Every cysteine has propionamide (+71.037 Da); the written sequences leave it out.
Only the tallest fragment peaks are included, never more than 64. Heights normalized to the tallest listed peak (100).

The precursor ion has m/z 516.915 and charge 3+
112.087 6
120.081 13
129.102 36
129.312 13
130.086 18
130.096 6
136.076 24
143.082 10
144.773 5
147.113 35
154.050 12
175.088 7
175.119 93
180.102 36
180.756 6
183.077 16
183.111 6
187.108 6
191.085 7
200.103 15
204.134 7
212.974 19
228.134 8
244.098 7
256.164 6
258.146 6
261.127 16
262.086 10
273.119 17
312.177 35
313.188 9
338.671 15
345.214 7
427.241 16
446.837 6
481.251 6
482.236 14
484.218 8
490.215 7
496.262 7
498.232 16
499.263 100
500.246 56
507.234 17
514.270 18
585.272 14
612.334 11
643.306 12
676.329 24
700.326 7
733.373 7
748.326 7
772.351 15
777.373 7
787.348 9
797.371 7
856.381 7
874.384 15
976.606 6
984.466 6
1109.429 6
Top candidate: RVGNSEETPM[Oxidation]IGDK
How sure: 90%
Mods: oxidation on M10
Backbone bonds with an ion: 6 of 13
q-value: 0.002
Protein: peptidylprolyl isomerase (FKBP5, G3MXV0)
Order taken from the database: R1-N4, P9-D13
What each peak is:
- 147.113: y1 +K
- 676.329: y6
- 338.671: y6++
- 777.373: y7 +T
- 427.241: b4
- 514.270: b5 +S
- 643.306: b6 +E
- 772.351: b7 +E
- 129.102: y1-H2O
- 130.086: y1-NH3
- 612.334: y6-CH4SO
- 120.081: b2-NH3++
- 496.262: b5-H2O
- 856.381: b8-NH3
- 112.087: immonium R-NH3

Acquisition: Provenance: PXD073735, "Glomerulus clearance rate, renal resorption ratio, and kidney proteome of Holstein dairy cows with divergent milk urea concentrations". Sample from Bos taurus. Sample details: strain: German Holstein; material: kidney cortex and medulla; medium: total mixed ration, 15% crude protein. The digesting enzyme was trypsin. Measurements were performed with Q Exactive HF as the instrument.